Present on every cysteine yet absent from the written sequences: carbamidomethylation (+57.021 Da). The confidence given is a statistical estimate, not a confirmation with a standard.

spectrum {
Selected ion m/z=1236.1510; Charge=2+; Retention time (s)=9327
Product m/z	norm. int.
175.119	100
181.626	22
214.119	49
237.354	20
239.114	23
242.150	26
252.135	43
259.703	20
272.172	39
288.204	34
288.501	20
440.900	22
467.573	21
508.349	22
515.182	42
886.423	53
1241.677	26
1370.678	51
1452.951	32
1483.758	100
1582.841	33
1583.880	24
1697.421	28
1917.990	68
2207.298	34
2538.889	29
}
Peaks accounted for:
175.119,y(1) +R
288.204,y(2) +L
886.423,y(8)
1370.678,y(12)
1483.758,y(13) +L
1582.841,y(14) +V
1917.990,y(17) +PTH
214.119,b(2) +VN
239.114,int(TH)
Likeliest peptide: VNPATAPTHVLELELPGGEEELR
Confidence: 90%
Other candidates: none
Modifications: none | Elemental formula: C108H175N29O37 | Bond coverage: 8 of 22 | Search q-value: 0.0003 | From protein: adenylate kinase (CHLRE_06g249900v5, A8HYW3) | Protein positions: 774-796 | Organism: Chlamydomonas reinhardtii | Observed mass: 2470.287 Da | Cleavage: one end was not made by the enzyme

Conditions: Sample source (organism): Chlamydomonas reinhardtii. Experimental condition: strain: M32; genotype: wild type; material: isolated cilia. Digestion was done with trypsin. Acquisition details: instrument Q Exactive HF, fragmentation HCD.